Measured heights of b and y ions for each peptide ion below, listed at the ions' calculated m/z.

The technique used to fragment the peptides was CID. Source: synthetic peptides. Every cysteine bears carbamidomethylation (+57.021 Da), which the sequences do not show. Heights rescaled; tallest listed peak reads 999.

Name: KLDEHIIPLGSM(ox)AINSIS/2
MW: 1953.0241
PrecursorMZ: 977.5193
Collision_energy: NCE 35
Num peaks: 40
306.17 1 y3
357.21 23 b3
420.21 6 y4
486.26 9 b4
530.31 1 b9++
533.29 6 y5
558.82 1 b10++
602.34 2 b11++
604.33 4 y6
623.31 30 b5
675.86 4 b12++
711.38 29 b13++
736.40 193 b6
751.37 6 y7
767.92 87 b14++
799.42 12 y15++
824.94 102 b15++
838.40 6 y8
849.48 999 b7
856.93 5 y16++
868.46 132 b16++
895.42 25 y9
913.47 15 y17++
925.00 715 b17++
946.54 42 b8
1008.50 6 y10
1059.62 90 b9
1105.56 710 y11
1116.64 30 b10
1203.67 20 b11
1218.64 136 y12
1331.72 11 y13
1350.71 17 b12
1421.75 21 b13
1468.78 13 y14
1534.83 57 b14
1597.83 35 y15
1648.87 4 b15
1712.85 7 y16
1825.94 4 y17

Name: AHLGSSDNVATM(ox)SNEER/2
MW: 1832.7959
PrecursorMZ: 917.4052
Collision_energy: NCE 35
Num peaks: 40
304.16 150 y2
322.19 253 b3
379.21 54 b4
391.68 2 b8++
433.20 52 y3
466.24 63 b5
477.20 3 y8++
526.74 3 y9++
547.25 69 y4
553.27 40 b6
634.28 364 y5
641.27 6 y11++
668.30 337 b7
701.31 8 b14++
728.30 18 y13++
756.82 10 y14++
765.83 21 b15++
781.31 274 y6
782.34 243 b8
813.36 516 y15++
830.35 15 b16++
881.41 887 b9
881.89 887 y16++
882.36 823 y7
952.45 364 b10
953.40 999 y8
1052.47 180 y9
1053.50 197 b11
1166.51 506 y10
1200.53 127 b12
1281.54 180 y11
1287.56 44 b13
1368.57 208 y12
1401.61 36 b14
1455.60 159 y13
1512.62 569 y14
1530.65 92 b15
1625.71 461 y15
1659.69 109 b16
1762.77 1 y16

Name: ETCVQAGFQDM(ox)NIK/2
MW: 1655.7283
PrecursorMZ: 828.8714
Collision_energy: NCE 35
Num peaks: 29
260.20 16 y2
374.24 47 y3
391.13 47 b3
456.22 3 y7++
490.20 64 b4
520.25 7 y9++
521.28 70 y4
584.28 48 y10++
618.26 85 b5
633.81 32 y11++
636.30 235 y5
689.29 156 b6
713.83 158 y12++
746.31 71 b7
764.35 391 y13++
764.36 391 y6
893.38 104 b8
911.43 197 y7
968.45 999 y8
1021.44 69 b9
1039.49 724 y9
1136.47 35 b10
1167.55 418 y10
1266.61 84 y11
1283.50 24 b11
1397.55 22 b12
1426.65 6 y12
1510.63 74 b13
1527.69 1 y13

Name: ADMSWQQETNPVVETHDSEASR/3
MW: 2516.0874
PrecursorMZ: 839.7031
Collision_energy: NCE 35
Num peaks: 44
275.14 4 y5++
318.11 20 b3
333.19 28 y3
401.18 18 y7++
405.14 93 b4
451.70 33 y8++
462.23 14 y4
516.22 84 y9++
549.26 70 y5
565.76 72 y10++
591.22 131 b5
615.29 20 y11++
663.82 333 y12++
664.29 333 y6
719.28 132 b6
720.84 420 y13++
771.36 703 y14++
801.35 46 y7
847.34 18 b7
899.91 877 y16++
902.40 74 y8
927.41 8 b16++
963.94 999 y17++
976.38 123 b8
1028.44 9 b18++
1031.44 91 y9
1056.98 604 y18++
1077.43 45 b9
1092.96 18 b19++
1100.50 379 y19++
1128.48 28 b20++
1130.51 58 y10
1166.02 17 y20++
1172.00 11 b21++
1191.47 55 b10
1223.53 12 y21++
1229.58 35 y11
1288.53 4 b11
1326.63 43 y12
1387.59 7 b12
1486.66 20 b13
1541.72 16 y14
1615.71 4 b14
1670.76 2 y15

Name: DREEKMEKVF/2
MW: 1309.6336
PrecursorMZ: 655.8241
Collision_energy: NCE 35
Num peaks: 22
265.15 23 y2
272.14 17 b2
327.17 8 y5++
391.22 15 y6++
393.25 56 y3
395.18 9 b6++
401.18 24 b3
520.26 26 y8++
522.29 55 y4
523.75 386 b8++
530.22 83 b4
573.28 999 b9++
598.31 329 y9++
658.32 20 b5
781.43 45 y6
789.36 55 b6
910.47 29 y7
918.40 157 b7
1039.51 13 y8
1046.49 57 b8
1145.56 11 b9
1195.61 1 y9

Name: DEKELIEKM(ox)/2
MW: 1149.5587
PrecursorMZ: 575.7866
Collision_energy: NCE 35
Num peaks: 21
166.05 68 y1
245.08 40 b2
294.15 232 y2
308.15 3 b5++
325.18 4 y5++
364.69 3 b6++
373.17 83 b3
423.19 355 y3
429.22 6 b7++
453.75 630 y7++
493.26 47 b8++
502.21 497 b4
518.27 999 y8++
536.27 419 y4
615.30 175 b5
649.36 383 y5
728.38 276 b6
778.40 360 y6
857.43 208 b7
906.50 80 y7
985.52 320 b8

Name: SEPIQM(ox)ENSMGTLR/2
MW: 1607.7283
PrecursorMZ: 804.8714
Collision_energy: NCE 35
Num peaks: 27
288.20 5 y2
314.13 2 b3
389.25 6 y3
427.22 6 b4
446.27 26 y4
454.22 1 y8++
555.28 8 b5
577.31 13 y5
591.77 20 y10++
648.31 2 y11++
664.34 35 y6
696.83 999 y12++
702.31 11 b6
761.36 5 y13++
778.39 23 y7
831.36 6 b7
907.43 23 y8
945.40 6 b8
1032.43 7 b9
1054.47 35 y9
1163.47 11 b10
1182.52 40 y10
1220.49 4 b11
1295.61 3 y11
1321.54 4 b12
1392.66 9 y12
1434.62 5 b13

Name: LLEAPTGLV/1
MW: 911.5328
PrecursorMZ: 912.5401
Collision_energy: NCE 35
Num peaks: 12
288.19 5 y3
356.22 4 b3
389.24 4 y4
427.26 19 b4
486.29 626 y5
524.31 10 b5
557.33 226 y6
625.36 52 b6
682.38 154 b7
686.37 57 y7
795.46 999 b8
799.46 8 y8

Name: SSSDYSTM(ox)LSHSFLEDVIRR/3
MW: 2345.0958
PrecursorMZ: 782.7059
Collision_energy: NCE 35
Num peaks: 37
262.10 6 b3
272.19 63 y4++
329.70 39 y5++
331.22 16 y2
377.13 60 b4
394.22 19 y6++
444.30 24 y3
524.30 38 y8++
540.19 93 b5
543.37 60 y4
567.82 84 y9++
627.23 85 b6
636.35 196 y10++
650.26 62 b12++
658.40 64 y5
723.80 28 b13++
728.27 54 b7
736.40 268 y12++
787.44 18 y6
809.92 215 y13++
860.45 342 y14++
900.53 42 y7
902.37 53 b16++
903.96 999 y15++
951.91 36 b17++
988.39 56 b9
1008.45 48 b18++
1047.59 41 y8
1075.42 111 b10
1134.63 13 y9
1212.48 39 b11
1271.69 10 y10
1358.72 3 y11
1446.58 13 b13
1471.80 2 y12
1559.67 2 b14
1803.74 4 b16

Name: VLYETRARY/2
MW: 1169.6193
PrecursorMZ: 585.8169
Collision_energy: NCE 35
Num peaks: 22
182.08 53 y1
213.16 171 b2
283.16 24 y4++
333.69 536 y5++
338.18 45 y2
376.22 68 b3
381.71 23 b6++
398.21 166 y6++
409.22 163 y3
417.23 39 b7++
479.74 216 y7++
495.28 999 b8++
536.28 161 y8++
565.32 83 y4
606.31 28 b5
666.37 130 y5
762.41 111 b6
795.41 78 y6
833.45 94 b7
958.47 66 y7
989.55 27 b8
1071.56 5 y8